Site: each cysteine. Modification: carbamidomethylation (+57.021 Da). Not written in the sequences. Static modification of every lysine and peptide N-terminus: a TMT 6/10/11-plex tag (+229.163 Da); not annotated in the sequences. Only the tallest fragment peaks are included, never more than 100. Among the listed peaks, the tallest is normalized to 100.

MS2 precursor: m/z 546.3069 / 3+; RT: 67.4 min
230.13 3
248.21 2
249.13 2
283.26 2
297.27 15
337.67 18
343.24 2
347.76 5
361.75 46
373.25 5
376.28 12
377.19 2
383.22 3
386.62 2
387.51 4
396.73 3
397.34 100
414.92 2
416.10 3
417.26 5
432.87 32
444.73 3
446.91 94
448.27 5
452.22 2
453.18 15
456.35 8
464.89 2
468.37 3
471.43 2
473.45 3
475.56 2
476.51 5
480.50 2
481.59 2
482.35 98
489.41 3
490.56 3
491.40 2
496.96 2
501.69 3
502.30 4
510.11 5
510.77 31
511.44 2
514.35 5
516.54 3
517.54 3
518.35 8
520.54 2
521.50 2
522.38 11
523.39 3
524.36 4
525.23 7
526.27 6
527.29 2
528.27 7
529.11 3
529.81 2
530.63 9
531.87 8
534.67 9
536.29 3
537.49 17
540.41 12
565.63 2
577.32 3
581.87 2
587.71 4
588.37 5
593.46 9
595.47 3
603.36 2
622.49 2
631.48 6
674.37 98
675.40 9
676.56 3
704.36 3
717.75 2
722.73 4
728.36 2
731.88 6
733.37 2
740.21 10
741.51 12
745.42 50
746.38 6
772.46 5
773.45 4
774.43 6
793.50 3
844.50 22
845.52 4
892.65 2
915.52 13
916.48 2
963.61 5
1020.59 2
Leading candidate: ILHEAVAPECLR, probability 99%
Mods: only the fixed ones
Error: +1.2 ppm
Intensity explained: 63%
Cleavages seen: 8 of 11
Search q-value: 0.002
From protein: Alanine--tRNA ligase, mitochondrial (AARS2, Q5JTZ9)
Order not fixed by the main ion series: I1-L2, C10-R12
Annotation: 297.27 (b3++), 337.67 (y5++), 361.75 (b4++), 373.25 (y6++), 397.34 (b5++), 446.91 (b6++), 448.27 (y3), 456.35 (b2), 482.35 (b7++), 530.63 (b8++), 540.41 (p-H2O+++), 577.32 (y4), 593.46 (b3), 595.47 (b9++), 674.37 (y5), 745.42 (y6), 746.38 (y6 isotope), 793.50 (b5), 844.50 (y7), 845.52 (y7 isotope), 915.52 (y8), 916.48 (y8 isotope), 963.61 (b7)

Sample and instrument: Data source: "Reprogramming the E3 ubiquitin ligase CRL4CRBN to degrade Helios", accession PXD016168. Taxonomy: Homo sapiens. Experimental condition: run type: fraction series; strain: Jurkat; material: cells; health: T-cell acute lymphoblastic leukemia cell line; time: 4 hours; tmt channels: vehicle (DMSO) x3, ALV1 1 µM, ALV2 1 µM; fraction: 10. Peptides were generated by digestion with trypsin. Spectra were acquired by CID fragmentation; the instrument was Orbitrap Fusion Lumos. MS2 resolution: low (0.5 m/z tolerance).